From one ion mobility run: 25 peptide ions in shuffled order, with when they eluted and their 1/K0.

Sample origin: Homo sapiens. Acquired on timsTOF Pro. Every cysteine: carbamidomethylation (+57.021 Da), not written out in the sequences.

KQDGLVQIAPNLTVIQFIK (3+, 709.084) RT 90.5 min; 1/K0 = 0.892
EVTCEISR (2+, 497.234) RT 23.0 min; 1/K0 = 0.838
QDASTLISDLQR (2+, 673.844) RT 59.0 min; 1/K0 = 0.960
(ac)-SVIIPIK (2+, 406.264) RT 67.7 min; 1/K0 = 0.771
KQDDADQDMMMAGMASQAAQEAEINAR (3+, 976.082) RT 69.9 min; 1/K0 = 1.162
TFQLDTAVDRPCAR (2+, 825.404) RT 44.2 min; 1/K0 = 1.094
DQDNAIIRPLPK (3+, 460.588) RT 41.8 min; 1/K0 = 0.770
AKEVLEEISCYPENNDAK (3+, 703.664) RT 48.0 min; 1/K0 = 0.957
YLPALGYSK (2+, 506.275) RT 46.6 min; 1/K0 = 0.869
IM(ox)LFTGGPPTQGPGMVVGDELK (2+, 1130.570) RT 80.9 min; 1/K0 = 1.262
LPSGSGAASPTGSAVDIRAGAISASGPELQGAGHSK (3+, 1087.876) RT 59.8 min; 1/K0 = 1.227
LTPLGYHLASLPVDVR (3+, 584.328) RT 72.0 min; 1/K0 = 0.852
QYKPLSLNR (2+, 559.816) RT 28.9 min; 1/K0 = 0.908
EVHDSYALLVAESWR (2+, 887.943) RT 70.3 min; 1/K0 = 1.114
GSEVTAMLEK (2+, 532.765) RT 41.8 min; 1/K0 = 0.867
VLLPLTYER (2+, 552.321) RT 61.7 min; 1/K0 = 0.914
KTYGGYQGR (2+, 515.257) RT 1.6 min; 1/K0 = 0.845
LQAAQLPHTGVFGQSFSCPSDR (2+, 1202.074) RT 60.9 min; 1/K0 = 1.255
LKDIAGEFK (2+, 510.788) RT 34.1 min; 1/K0 = 0.861
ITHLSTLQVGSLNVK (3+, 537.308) RT 53.1 min; 1/K0 = 0.800
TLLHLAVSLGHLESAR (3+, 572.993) RT 64.7 min; 1/K0 = 0.893
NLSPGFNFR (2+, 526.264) RT 52.3 min; 1/K0 = 0.851
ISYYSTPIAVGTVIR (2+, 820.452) RT 71.9 min; 1/K0 = 1.073
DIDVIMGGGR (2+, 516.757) RT 52.2 min; 1/K0 = 0.831
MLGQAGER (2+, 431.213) RT 17.6 min; 1/K0 = 0.792